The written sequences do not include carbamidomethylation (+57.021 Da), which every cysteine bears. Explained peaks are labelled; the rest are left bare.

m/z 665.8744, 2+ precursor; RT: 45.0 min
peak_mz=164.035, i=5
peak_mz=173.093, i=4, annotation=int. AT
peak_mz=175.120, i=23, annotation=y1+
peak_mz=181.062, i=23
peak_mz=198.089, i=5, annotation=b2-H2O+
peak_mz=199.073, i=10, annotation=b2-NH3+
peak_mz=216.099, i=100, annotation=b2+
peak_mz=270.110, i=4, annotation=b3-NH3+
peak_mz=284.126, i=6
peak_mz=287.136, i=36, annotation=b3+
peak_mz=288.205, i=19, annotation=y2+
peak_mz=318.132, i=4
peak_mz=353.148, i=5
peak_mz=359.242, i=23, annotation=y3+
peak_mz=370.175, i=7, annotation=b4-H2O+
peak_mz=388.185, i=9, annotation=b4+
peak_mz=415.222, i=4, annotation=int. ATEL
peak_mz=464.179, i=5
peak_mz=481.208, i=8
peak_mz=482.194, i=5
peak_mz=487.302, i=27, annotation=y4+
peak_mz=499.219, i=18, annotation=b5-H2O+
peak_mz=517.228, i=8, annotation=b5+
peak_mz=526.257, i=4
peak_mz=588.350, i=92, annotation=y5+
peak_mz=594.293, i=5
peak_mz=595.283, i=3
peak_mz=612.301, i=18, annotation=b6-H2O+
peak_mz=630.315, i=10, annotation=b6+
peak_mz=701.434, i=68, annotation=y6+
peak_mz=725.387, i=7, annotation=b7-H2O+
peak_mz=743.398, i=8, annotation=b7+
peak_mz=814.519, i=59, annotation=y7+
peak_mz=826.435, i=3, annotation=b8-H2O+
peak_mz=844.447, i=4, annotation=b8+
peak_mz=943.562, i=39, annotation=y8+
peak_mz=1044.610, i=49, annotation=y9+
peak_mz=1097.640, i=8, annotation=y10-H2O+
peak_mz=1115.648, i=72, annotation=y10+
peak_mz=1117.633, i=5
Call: SQATELITQALR (confidence 99%)
Modifications: none | Chemical formula: C56H99N17O20 | Precursor mass error: +6.8 ppm | Cleavages seen: 10 of 11 | Protein match: Sorting nexin-15 (SNX15, Q9NRS6) | Location: 270-281 | Organism: Homo sapiens

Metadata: Taxon: Homo sapiens. Fragmentation was done with HCD.